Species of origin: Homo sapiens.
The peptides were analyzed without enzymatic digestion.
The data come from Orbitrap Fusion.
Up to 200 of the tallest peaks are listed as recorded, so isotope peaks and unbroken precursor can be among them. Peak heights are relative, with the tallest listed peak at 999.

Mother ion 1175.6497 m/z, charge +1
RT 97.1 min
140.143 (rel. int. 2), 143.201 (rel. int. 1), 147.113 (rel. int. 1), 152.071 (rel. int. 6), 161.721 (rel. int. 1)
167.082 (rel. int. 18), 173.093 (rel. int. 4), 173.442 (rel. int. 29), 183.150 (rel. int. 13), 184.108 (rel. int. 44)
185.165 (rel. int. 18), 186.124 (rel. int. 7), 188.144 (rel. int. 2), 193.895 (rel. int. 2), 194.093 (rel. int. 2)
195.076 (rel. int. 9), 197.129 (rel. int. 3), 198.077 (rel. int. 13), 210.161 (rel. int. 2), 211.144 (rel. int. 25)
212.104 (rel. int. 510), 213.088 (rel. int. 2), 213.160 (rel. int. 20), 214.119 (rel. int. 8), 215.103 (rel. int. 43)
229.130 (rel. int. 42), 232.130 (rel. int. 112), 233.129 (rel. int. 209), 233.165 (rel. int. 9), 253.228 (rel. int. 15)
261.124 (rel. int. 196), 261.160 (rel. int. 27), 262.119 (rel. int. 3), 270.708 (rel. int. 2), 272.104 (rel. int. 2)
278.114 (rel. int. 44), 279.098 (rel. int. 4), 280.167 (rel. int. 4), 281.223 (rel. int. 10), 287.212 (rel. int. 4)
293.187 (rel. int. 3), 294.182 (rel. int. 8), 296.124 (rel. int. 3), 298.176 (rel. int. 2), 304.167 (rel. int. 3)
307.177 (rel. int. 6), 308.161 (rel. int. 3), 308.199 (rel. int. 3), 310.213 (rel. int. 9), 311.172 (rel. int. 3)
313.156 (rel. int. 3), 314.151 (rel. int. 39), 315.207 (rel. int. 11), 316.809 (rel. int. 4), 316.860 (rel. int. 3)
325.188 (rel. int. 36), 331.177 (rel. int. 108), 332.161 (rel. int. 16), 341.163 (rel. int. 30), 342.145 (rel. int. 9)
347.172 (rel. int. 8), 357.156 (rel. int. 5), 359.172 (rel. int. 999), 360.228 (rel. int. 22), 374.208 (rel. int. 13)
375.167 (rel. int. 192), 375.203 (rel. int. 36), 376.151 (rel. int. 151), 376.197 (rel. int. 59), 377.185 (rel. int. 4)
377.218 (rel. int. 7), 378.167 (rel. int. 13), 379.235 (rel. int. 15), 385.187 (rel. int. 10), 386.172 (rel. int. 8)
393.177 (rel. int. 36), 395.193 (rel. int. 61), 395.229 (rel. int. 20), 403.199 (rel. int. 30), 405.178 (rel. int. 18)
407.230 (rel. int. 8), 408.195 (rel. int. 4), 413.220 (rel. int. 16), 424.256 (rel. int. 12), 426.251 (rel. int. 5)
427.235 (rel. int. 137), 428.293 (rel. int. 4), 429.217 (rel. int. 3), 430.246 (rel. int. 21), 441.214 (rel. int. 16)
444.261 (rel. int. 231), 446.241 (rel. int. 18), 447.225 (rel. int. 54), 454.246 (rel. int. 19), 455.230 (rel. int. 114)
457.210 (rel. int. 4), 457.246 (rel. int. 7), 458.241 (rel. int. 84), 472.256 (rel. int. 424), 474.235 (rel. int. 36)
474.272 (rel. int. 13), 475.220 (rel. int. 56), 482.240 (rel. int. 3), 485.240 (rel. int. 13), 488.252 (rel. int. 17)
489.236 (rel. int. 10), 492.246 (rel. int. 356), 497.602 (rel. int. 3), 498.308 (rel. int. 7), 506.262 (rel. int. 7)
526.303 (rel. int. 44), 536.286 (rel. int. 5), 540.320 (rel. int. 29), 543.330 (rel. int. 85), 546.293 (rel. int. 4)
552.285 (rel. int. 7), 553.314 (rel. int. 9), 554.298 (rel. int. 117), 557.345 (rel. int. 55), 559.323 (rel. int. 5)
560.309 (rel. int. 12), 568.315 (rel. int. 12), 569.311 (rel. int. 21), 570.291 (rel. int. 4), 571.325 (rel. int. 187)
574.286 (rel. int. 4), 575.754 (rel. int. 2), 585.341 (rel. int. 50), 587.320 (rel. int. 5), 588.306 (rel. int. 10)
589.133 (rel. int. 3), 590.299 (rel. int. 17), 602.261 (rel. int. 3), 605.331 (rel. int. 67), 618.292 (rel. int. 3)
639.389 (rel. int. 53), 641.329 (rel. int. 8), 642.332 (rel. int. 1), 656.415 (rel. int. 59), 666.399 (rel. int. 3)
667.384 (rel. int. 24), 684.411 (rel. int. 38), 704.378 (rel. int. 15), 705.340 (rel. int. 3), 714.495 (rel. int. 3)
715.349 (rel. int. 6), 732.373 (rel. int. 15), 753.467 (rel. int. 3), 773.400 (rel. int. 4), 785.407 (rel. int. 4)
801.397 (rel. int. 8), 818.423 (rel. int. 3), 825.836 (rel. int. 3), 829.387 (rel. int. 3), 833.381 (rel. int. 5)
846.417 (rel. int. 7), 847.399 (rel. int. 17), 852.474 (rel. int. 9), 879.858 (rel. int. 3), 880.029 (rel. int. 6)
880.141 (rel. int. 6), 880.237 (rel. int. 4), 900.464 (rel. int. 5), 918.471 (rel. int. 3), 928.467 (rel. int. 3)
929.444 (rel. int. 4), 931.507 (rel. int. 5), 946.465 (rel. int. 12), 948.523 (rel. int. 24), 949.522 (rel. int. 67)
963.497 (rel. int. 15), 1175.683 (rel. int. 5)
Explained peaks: [(232.130, "y2"), (395.193, "y3"), (492.246, "y4"), (605.331, "y5"), (963.497, "y8"), (213.160, "b2"), (310.213, "b3"), (424.256, "b4"), (571.325, "b5"), (684.411, "b6"), (214.119, "y2-18"), (377.185, "y3-18"), (474.235, "y4-18"), (588.306, "y5-17"), (946.465, "y8-17"), (553.314, "b5-18"), (554.298, "b5-17"), (666.399, "b6-18"), (667.384, "b6-17"), (185.165, "a2"), (543.330, "a5"), (656.415, "a6")]
Peptide call: VLPNFLPYNV, probability 0.99
Formula: C58H86N12O14; Monoisotopic mass: 1174.6386 Da; Explained intensity: 20%; Bond coverage: 7 of 9; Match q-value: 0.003; From protein: E3 ubiquitin-protein ligase MARCHF6 (MARCHF6, O60337)